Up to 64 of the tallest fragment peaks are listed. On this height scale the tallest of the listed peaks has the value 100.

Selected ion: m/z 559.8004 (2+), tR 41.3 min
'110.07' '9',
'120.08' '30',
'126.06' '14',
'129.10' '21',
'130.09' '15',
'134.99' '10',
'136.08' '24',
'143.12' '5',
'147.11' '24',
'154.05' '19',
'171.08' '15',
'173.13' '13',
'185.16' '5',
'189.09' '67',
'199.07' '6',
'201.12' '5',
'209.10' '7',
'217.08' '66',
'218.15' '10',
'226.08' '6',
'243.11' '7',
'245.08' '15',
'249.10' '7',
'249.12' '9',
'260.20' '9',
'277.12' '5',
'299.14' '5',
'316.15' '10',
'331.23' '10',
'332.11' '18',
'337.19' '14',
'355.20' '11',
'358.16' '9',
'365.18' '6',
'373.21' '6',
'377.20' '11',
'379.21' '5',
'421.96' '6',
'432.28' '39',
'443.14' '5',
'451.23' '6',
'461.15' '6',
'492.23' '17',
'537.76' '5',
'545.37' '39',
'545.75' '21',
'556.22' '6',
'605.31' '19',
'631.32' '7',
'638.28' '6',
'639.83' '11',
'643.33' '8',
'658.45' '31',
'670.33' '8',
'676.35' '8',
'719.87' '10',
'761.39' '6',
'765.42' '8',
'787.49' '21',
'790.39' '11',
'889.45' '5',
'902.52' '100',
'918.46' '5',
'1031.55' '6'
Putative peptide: SEDELITAIK (prob. 99%)
Formula: C48H83N11O19
Protein match: Reticulon-1 (RTN1, Q16799)
Residues: 352-361
Protein's organism: Homo sapiens
Order not fixed by the main ion series: S1-E2
Annotation: y1-18 = 129.10; y1-17 = 130.09; y1 = 147.11; a2 = 189.09; b2-18 = 199.07; b2 = 217.08; ED internal = 245.08; y2 = 260.20; y3 = 331.23; b3 = 332.11; DEL internal = 358.16; y4 = 432.28; b4-18 = 443.14; b4 = 461.15; y5 = 545.37; b5-18 = 556.22; y6 = 658.45; y7 = 787.49; y8 = 902.52

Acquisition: Origin (species): Homo sapiens. Tandem mass spectra were obtained by HCD.